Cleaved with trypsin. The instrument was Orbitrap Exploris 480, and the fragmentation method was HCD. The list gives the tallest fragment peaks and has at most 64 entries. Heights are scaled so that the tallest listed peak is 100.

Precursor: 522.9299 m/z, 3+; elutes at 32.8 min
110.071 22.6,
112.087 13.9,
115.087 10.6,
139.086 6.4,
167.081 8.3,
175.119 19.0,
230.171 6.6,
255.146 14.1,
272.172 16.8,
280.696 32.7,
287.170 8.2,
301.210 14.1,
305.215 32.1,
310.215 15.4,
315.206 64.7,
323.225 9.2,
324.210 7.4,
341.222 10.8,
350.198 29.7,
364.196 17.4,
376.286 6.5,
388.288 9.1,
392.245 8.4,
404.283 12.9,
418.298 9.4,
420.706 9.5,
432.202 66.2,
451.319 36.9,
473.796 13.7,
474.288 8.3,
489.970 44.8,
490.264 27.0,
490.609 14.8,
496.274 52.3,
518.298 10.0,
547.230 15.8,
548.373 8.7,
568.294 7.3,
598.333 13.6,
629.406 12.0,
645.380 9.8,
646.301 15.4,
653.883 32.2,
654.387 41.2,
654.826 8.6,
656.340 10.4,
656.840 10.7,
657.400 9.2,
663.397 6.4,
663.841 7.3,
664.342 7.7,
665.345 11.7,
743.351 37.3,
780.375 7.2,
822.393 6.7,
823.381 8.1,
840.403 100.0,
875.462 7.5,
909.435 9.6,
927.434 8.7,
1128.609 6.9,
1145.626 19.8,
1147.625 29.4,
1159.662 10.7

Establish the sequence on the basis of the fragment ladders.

Given a precursor m/z of 522.9299 and a charge of 3+, the neutral mass equals 1565.768 Da.

The y series goes from the C-terminus, and its starting value is water plus a proton (19.018):
y1 175.119: +156.101 = R
y2 272.172: +97.053 = P
y3 432.202: +160.030 = C(+57.02)
y4 547.230: +115.028 = D
y5 646.301: +99.071 = V
y6 743.351: +97.050 = P
y7 840.403: +97.052 = P
From: last y ion; to: whole peptide (MH+); difference: 726.37 = a gap (residues unknown)

Result: [726.37 Da]PPVDC(+57.02)PR, incomplete where a mass is shown.

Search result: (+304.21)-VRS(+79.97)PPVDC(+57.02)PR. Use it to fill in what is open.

(+304.21)-VRS(+79.97) weighs 726.375, for the gap of 726.37.
Peptide mass: 1565.771 Da (calculated).

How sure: 0.99
What each peak is:
* 175.119 = y1
* 272.172 = y2
* 432.202 = y3
* 547.230 = y4
* 646.301 = y5
* 743.351 = y6
* 840.403 = y7
* 420.706 = y7^2
* 404.283 = b1
* 280.696 = b2^2
* 364.196 = b3^2
* 568.294 = b7^2
* 255.146 = y2-17
* 822.393 = y7-18
* 823.381 = y7-17
* 629.406 = b3-98
* 315.206 = b3-98^2
* 376.286 = a1
* 112.087 = Imm-R-17
* 305.215 = intact tag